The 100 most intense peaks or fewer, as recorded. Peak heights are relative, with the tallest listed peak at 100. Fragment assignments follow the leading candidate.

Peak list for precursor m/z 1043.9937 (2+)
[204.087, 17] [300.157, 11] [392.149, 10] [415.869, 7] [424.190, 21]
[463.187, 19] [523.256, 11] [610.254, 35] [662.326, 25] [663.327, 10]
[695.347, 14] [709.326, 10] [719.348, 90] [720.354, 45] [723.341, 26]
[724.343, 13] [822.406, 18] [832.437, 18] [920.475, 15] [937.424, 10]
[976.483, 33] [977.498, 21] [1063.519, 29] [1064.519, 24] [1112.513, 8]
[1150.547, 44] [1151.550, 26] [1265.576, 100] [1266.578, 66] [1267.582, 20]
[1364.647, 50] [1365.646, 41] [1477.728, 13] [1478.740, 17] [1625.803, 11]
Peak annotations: y5 (662.326) | y6 +G (719.348) | y7 +I (832.437) | y9 +GS (976.483) | y10 +S (1063.519) | y11 +S (1150.547) | y12 +D (1265.576) | y13 +V (1364.647) | y14 +L (1477.728) | b3 +ADI (300.157) | b4 +M(diox) (463.187) | b5 +F (610.254) | b6 +L (723.341) | b7 +V (822.406) | y10-H2O^2 (523.256) | a6 (695.347) | DIM(diox) internal (392.149) | IM(diox)F internal (424.190) | y5+i (663.327) | y6+i (720.354) | b6+i (724.343) | y10+i (1064.519) | y11+i (1151.550) | y12+i (1266.578) | y12+2i (1267.582) | y13+i (1365.646) | y14+i (1478.740)
ID: ADIM(diox)FLVDSSGSIGPENFR
How sure: 90%
Alternative assignments: none in contention
Modified residues: dioxidation on M4
Monoisotopic mass: 2085.9677 Da
Matched intensity: 89%
Cleavages seen: 11 of 18
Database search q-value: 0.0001
Order not fixed by the main ion series: A1-I3, G11-S12, P15-R19

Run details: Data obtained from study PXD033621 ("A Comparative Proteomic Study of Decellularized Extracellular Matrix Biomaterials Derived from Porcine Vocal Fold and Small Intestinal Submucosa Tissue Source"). Sample origin: Sus scrofa. Enzymatic digestion was performed using trypsin. Instrument: Orbitrap Fusion.